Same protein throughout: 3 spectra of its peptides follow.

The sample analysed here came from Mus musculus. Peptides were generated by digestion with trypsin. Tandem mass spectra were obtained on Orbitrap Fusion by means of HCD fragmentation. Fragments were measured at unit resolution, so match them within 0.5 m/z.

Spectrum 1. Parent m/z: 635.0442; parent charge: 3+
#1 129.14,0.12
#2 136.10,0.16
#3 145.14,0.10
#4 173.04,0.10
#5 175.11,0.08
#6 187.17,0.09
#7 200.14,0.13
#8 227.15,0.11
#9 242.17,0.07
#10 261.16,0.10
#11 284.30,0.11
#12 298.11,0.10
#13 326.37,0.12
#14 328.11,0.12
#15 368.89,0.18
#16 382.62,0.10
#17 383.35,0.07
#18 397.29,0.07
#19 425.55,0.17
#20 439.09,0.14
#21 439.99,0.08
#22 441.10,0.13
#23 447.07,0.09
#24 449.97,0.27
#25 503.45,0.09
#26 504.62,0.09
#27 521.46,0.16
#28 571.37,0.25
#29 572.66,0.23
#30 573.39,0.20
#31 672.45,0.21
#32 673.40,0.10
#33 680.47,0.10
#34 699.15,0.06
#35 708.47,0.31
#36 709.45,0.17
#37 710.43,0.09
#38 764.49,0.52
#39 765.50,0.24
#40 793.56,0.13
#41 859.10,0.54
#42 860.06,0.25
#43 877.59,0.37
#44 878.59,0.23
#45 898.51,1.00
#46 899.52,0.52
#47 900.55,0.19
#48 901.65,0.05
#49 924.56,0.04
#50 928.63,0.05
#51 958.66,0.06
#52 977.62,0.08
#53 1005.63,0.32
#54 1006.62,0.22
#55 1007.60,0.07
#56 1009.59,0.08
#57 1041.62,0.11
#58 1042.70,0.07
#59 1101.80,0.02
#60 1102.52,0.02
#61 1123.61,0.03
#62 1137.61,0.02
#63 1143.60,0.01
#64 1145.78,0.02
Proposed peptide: GGGLRLPLLQPETPVSLR
Confidence: 99%
Fragment annotation:
175.11	y1 +R
571.37	y5
672.45	y6 +T
898.51	y8 +PE
449.97	y8²⁺
326.37	b7²⁺
764.49	b8 +L
877.59	b9 +L
1005.63	b10 +Q
503.45	b10²⁺
1009.59	y9-NH3
977.62	a10
673.40	y6 isotope
765.50	b8 isotope
878.59	b9 isotope
899.52	y8 isotope
1006.62	b10 isotope

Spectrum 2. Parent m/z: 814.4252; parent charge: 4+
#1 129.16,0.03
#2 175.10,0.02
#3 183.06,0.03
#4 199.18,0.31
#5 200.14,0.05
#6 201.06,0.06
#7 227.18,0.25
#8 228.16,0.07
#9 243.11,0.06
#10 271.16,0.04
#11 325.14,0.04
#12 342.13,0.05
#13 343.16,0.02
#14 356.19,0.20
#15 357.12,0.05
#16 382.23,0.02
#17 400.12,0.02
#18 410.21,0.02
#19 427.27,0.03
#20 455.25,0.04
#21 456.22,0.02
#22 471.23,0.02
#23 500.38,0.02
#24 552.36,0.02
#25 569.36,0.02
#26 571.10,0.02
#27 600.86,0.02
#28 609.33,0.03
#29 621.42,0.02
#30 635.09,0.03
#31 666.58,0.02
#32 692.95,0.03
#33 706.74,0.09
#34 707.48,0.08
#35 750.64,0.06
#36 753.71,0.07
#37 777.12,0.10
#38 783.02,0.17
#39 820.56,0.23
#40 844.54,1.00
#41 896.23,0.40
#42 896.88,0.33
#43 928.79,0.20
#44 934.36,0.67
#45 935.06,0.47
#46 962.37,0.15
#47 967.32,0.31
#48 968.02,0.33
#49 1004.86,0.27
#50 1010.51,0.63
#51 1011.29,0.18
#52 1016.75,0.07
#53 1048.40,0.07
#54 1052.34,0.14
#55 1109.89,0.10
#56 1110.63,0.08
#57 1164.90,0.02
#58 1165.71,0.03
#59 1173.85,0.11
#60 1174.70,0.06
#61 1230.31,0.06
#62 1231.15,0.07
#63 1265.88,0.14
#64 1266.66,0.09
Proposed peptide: LLEVNGVALQDAEHHEAVEALRGAGAAVQMR
Confidence: 99%
Fragment annotation:
175.10	y1 +R
750.64	y15²⁺
1052.34	y20²⁺
1109.89	y21²⁺ +D
1173.85	y22²⁺ +Q
783.02	y22³⁺
1230.31	y23²⁺ +L
820.56	y23³⁺
1265.88	y24²⁺ +A
844.54	y24³⁺
896.23	y26³⁺ +GV
934.36	y27³⁺ +N
967.32	y28³⁺ +V
1010.51	y29³⁺ +E
227.18	b2 +LL
356.19	b3 +E
455.25	b4 +V
569.36	b5 +N
552.36	b5-NH3
609.33	b6-NH3
707.48	b7-H2O
199.18	a2
427.27	a4
357.12	b3 isotope

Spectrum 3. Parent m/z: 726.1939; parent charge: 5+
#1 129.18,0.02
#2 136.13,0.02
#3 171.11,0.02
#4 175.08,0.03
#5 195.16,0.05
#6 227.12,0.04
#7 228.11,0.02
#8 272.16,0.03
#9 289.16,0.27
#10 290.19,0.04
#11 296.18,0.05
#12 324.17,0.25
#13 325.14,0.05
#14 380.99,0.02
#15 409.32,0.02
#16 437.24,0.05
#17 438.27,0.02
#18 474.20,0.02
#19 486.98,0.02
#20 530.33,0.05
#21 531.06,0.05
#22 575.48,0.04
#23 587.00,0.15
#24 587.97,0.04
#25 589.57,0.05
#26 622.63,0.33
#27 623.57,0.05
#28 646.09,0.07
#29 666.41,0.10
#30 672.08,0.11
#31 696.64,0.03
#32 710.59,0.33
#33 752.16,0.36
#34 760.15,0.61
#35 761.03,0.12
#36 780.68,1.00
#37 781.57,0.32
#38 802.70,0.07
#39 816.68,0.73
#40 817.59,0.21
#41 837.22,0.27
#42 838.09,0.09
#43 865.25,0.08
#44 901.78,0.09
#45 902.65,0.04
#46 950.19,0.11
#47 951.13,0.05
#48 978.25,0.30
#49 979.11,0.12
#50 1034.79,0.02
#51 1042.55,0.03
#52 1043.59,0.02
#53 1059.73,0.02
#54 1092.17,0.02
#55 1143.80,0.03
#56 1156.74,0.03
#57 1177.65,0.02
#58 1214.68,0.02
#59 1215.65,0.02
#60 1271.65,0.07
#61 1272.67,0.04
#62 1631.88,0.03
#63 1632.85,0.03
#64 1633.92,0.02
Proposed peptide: LTNLNVDRNHLEVLPPEIGGCVALSVLSLRDNR
Confidence: 99%
Fragment annotation:
175.08	y1 +R
289.16	y2 +N
437.24	y7²⁺
486.98	y8²⁺ +V
530.33	y9²⁺ +S
587.00	y10²⁺ +L
622.63	y11²⁺ +A
672.08	y12²⁺ +V
752.16	y14²⁺ +GC
780.68	y15²⁺ +G
837.22	y16²⁺ +I
901.78	y17²⁺ +E
950.19	y18²⁺ +P
666.41	y19³⁺ +P
1177.65	b10
589.57	b10²⁺
646.09	b11²⁺ +L
710.59	b12²⁺ +E
1631.88	b14 +VL
816.68	b14²⁺
865.25	b15²⁺ +P
978.25	b17²⁺ +PE
272.16	y2-NH3
1042.55	y9-NH3
760.15	b13²⁺ or y6
1043.59	y9-NH3 isotope
1632.85	b14 isotope

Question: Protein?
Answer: Protein scribble homolog (Scrib, Q80U72).